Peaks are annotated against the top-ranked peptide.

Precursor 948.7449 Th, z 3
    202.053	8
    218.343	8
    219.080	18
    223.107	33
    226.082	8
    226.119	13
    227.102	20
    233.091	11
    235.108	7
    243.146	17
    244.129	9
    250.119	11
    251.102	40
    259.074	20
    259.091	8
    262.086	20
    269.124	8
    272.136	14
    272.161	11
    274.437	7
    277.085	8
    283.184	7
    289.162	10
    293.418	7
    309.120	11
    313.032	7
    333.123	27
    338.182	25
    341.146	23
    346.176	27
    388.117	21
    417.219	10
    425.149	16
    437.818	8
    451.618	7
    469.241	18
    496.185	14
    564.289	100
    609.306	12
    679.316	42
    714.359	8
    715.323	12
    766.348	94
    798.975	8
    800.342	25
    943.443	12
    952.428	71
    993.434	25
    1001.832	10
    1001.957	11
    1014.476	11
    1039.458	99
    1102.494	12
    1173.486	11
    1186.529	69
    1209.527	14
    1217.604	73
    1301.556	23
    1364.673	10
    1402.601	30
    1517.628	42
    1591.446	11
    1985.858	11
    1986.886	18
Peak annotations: 289.162 -> y2, 417.219 -> y3, 564.289 -> y4, 679.316 -> y5, 766.348 -> y6, 952.428 -> y7, 1039.458 -> y8, 1186.529 -> y9, 1301.556 -> y10, 1402.601 -> y11, 1517.628 -> y12, 1985.858 -> y16, 993.434 -> y16++, 251.102 -> b2, 272.136 -> y2-NH3, 233.091 -> b2-H2O, 346.176 -> b3-H2O, 223.107 -> a2, 219.080 -> int. AM(+15.99), 227.102 -> int. PE, 235.108 -> int. FS, 243.146 -> int. NK, 244.129 -> int. KD, 262.086 -> int. M(+15.99)N, 272.161 -> int. SIA, 333.123 -> int. AM(+15.99)N, 341.146 -> int. PEN, 425.149 -> int. M(+15.99)NY, 469.241 -> int. PENK, 496.185 -> int. AM(+15.99)NY
Candidates, best first:
#1 YSIAM(+15.99)NYPENKDTDFSWSDFQNR, probability 99%
Mods: oxidation on M5
Formula: C125H174N32O43S
Precursor error: -0.2 ppm
Matched intensity: 68%
Cleavages seen: 13 of 22
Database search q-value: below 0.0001
Precursor neutral mass: 2843.213 Da

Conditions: Sample from Chlorobaculum tepidum TLS. Experimental condition: material: whole cell lysate; time: 40 hours post incubation. Proteolysis was carried out with trypsin. Peptides were fragmented with HCD.